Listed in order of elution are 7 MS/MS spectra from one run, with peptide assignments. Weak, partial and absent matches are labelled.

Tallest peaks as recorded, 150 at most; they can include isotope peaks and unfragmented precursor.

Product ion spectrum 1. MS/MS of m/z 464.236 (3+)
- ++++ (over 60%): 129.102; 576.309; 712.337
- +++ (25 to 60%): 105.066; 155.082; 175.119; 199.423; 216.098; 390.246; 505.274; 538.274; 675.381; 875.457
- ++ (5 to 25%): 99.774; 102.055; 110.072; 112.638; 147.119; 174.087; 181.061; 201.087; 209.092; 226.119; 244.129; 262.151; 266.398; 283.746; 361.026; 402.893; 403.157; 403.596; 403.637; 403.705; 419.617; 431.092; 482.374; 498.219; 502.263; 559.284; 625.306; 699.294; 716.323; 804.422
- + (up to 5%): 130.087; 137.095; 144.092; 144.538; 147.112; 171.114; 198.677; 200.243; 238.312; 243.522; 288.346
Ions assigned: 175.119 is y1, 262.151 is y2, 390.246 is y3, 505.274 is y4, 576.309 is y5, 675.381 is y6, 804.422 is y7, 875.457 is y8, 244.129 is b2, 716.323 is b7, 559.284 is y5-NH3, 226.119 is b2-H2O, 699.294 is b7-NH3, 102.055 is immonium E
Potential peptides:
- DKNSAAEVADKSR (0.95)
Calculated mass: 1389.6848 Da | Share of listed intensity explained: 37% | Bond coverage: 9 of 12 | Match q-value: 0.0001

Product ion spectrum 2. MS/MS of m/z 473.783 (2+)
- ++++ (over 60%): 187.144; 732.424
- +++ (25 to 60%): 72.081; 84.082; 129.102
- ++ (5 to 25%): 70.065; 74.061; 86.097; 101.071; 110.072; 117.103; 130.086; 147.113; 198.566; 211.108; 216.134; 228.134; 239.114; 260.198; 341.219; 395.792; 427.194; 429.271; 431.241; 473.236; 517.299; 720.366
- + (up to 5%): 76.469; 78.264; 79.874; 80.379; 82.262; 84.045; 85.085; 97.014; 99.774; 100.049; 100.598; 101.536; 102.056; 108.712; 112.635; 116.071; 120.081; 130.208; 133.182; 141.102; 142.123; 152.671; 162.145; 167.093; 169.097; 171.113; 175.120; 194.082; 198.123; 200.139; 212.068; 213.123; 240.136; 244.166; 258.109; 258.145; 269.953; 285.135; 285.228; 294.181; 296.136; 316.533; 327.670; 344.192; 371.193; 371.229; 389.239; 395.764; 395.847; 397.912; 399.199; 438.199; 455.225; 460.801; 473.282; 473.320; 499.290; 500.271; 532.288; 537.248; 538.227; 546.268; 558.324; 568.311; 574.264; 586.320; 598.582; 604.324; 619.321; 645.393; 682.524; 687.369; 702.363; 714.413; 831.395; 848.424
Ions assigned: 147.113 is y1, 260.198 is y2, 389.239 is y3, 517.299 is y4, 645.393 is y5, 732.424 is y6, 558.324 is b5, 687.369 is b6, 344.192 is b6^2, 129.102 is y1-H2O, 130.086 is y1-NH3, 371.229 is y3-H2O, 499.290 is y4-H2O, 500.271 is y4-NH3, 714.413 is y6-H2O, 74.061 is a1, 187.144 is a2, 198.123 is SK-H2O internal, 216.134 is SK internal, 258.109 is QE internal, 371.193 is QEL internal, 473.236 is SKQE internal, 84.045 is immonium E-H2O, 84.082 is immonium K-NH3, 86.097 is immonium L/I, 101.071 is immonium Q, 102.056 is immonium E, 85.085 is immonium K-NH3 iso1
Potential peptides:
- TISKQELK (0.99)
Calculated mass: 945.5495 Da | Share of listed intensity explained: 55% | Bond coverage: 6 of 7 | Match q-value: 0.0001 | Protein's organism: Schistosoma mansoni
Likely interfering peptide: VQTSTHFK, 2+, precursor 474.25. Ions: 228.134 is b2, 294.181 is y2, 431.241 is y3, 532.288 is y4, 619.321 is y5, 720.366 is y6, 848.424 is y7

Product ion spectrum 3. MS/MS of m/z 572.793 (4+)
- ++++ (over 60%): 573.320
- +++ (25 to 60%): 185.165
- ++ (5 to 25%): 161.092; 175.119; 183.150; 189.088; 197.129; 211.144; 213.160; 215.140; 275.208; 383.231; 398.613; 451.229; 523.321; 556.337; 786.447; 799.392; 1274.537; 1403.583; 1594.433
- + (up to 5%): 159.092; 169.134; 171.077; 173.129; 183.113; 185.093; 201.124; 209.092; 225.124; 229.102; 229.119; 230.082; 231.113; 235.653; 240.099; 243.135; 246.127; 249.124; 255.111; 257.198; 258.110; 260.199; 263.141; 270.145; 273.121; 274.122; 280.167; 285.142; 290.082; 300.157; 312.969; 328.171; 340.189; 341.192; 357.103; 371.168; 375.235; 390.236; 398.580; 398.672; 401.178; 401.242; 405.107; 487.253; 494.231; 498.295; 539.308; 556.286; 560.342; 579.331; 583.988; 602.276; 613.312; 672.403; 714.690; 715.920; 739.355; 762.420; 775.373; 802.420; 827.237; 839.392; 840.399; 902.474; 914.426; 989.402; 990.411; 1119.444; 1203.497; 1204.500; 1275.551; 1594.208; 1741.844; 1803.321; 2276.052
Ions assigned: 275.208 is y2, 390.236 is y3, 560.342 is y5, 739.355 is y12^2, 839.392 is y14^2, 213.160 is b2, 401.242 is b4, 498.295 is b5, 714.690 is b19^3, 257.198 is y2-H2O, 383.231 is b4-H2O, 185.165 is a2, 340.189 is PLE internal, 401.178 is RED internal, 405.107 is C[+57.0215]ED internal, 341.192 is PLE internal iso1
Potential peptides:
- LVTSPLEAC[+57.0215]EDIREDAVDKK (0.90)
Calculated mass: 2287.1366 Da | Share of listed intensity explained: 20% | Bond coverage: 9 of 19 | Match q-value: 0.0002 | Protein's organism: Schistosoma mansoni

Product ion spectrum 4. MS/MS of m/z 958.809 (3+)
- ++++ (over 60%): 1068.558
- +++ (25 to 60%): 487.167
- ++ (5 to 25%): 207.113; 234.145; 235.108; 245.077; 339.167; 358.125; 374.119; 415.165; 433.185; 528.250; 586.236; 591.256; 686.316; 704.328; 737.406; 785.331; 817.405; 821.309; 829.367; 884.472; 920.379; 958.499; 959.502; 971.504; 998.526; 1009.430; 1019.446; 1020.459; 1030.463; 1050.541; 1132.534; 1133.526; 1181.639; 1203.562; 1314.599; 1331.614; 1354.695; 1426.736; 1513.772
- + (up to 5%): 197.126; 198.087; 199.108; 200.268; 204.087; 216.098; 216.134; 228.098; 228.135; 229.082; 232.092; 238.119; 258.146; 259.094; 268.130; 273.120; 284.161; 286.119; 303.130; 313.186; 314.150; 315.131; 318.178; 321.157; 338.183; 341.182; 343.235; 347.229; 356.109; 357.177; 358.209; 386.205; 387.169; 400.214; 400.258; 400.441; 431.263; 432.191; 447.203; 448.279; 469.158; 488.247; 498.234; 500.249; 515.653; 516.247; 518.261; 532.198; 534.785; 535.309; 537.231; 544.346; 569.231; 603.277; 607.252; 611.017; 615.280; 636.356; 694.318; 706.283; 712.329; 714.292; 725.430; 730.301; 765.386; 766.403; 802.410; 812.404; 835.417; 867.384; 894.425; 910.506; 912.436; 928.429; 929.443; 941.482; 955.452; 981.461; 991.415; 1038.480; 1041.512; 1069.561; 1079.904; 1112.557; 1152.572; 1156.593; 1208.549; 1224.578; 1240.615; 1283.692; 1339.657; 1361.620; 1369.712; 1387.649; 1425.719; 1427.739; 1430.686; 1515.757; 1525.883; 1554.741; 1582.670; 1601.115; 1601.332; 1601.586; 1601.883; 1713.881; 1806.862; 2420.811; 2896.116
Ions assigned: 234.145 is y2, 347.229 is y3, 448.279 is y4, 535.309 is y5, 636.356 is y6, 737.406 is y7, 884.472 is y8, 971.504 is y9, 1068.558 is y10, 534.785 is y10^2, 1181.639 is y11, 1369.712 is y13, 1426.736 is y14, 1513.772 is y15, 1713.881 is y17, 235.108 is b2, 537.231 is b5, 1361.620 is b13, 1806.862 is b18, 216.134 is y2-H2O, 1050.541 is y10-H2O, 432.191 is b4-H2O, 207.113 is a2, 232.092 is SGS internal, 258.146 is ISG internal, 303.130 is SSQ internal, 338.183 is SIH internal, 1069.561 is y10 iso1, 1427.739 is y14 iso1
Potential peptides:
- FSSQSTGESIHSISGSTLPSFTTSTISK (0.99)
Calculated mass: 2873.3931 Da | Share of listed intensity explained: 31% | Bond coverage: 16 of 27 | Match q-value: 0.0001 | Protein's organism: Schistosoma mansoni

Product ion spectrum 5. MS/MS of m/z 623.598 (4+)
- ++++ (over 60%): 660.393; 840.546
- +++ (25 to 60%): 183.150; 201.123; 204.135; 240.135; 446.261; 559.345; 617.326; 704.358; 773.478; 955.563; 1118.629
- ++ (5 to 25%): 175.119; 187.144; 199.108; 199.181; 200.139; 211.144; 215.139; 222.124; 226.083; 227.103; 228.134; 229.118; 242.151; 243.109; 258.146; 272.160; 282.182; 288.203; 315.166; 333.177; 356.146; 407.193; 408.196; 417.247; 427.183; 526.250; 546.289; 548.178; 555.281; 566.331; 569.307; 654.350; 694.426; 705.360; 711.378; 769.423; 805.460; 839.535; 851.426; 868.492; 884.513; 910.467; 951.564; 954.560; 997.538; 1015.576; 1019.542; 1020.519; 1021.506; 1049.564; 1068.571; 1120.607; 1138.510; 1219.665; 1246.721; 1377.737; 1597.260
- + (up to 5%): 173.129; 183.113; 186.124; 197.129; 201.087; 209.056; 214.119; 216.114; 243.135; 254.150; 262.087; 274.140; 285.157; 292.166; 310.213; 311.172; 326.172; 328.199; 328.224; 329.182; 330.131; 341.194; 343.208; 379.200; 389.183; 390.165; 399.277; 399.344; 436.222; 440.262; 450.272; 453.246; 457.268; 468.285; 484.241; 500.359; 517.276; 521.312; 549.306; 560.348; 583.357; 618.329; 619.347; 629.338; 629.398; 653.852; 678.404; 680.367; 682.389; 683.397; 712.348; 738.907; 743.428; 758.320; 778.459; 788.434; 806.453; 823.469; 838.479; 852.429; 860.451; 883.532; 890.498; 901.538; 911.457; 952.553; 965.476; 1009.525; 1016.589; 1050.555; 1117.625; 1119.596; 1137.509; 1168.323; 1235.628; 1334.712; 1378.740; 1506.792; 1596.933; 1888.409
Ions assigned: 204.135 is y2, 333.177 is y3, 446.261 is y4, 559.345 is y5, 660.393 is y6, 773.478 is y7, 901.538 is y8, 1015.576 is y9, 1117.625 is y21^2, 258.146 is b2, 468.285 is b4, 823.469 is b8, 951.564 is b9, 653.852 is b12^2, 1377.737 is b13, 738.907 is b14^2, 186.124 is y2-H2O, 315.166 is y3-H2O, 883.532 is y8-H2O, 884.513 is y8-NH3, 240.135 is b2-H2O, 450.272 is b4-H2O, 521.312 is b5-H2O, 805.460 is b8-H2O, 680.367 is b13-H2O^2, 619.347 is precursor-NH3^4, 242.151 is IAG internal, 243.109 is AGN internal, 282.182 is PIA internal, 285.157 is GNL internal, 310.213 is LTI-H2O internal, 328.224 is LTI internal, 330.131 is EEA internal, 356.146 is PEE internal, 427.183 is PEEA internal, 453.246 is PIAGN internal, 457.268 is TILE internal, 484.241 is KPEE internal, 526.250 is PEEAV internal, 566.331 is PIAGNL internal, 560.348 is y5 iso1, 1378.740 is b13 iso1
Potential peptides:
- EKPIAGNLKPEEAVNQLTILEGK (0.99)
Calculated mass: 2490.3694 Da | Share of listed intensity explained: 37% | Bond coverage: 14 of 22 | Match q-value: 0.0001

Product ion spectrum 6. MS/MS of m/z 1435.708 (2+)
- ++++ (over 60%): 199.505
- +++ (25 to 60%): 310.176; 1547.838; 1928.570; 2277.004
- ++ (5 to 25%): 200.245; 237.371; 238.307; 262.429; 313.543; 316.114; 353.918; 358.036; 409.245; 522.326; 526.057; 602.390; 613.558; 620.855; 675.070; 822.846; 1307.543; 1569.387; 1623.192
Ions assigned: 310.176 is y2, 409.245 is y3, 522.326 is y4, 1547.838 is y14, 316.114 is DEA internal
Potential peptides:
- STDEAYIDLSNNPMIDGLAQTVLVYK (0.60)
- something unlisted (0.40)

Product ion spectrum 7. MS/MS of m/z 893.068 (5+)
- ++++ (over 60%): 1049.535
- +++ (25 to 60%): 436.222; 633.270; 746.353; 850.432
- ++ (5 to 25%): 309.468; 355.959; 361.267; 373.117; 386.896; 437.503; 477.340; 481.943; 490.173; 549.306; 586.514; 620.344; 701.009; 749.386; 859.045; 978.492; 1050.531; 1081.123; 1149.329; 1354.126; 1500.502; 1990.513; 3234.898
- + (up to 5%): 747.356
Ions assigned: 436.222 is y4, 549.306 is y5, 620.344 is y6, 749.386 is y7, 850.432 is y8, 978.492 is y9, 1049.535 is y10, 746.353 is b6, 373.117 is PC[+57.0215]D internal, 633.270 is PC[+57.0215]DFL internal, 747.356 is b6 iso1, 1050.531 is y10 iso1
Potential peptides:
- LIPC[+57.0215]DFLIPVHTHNPVQGGLHHEILLSNFLAQTEALMTGK (0.60)
- something unlisted (0.40)

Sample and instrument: In terms of species, the sample is from Schistosoma mansoni. The digesting enzyme was trypsin.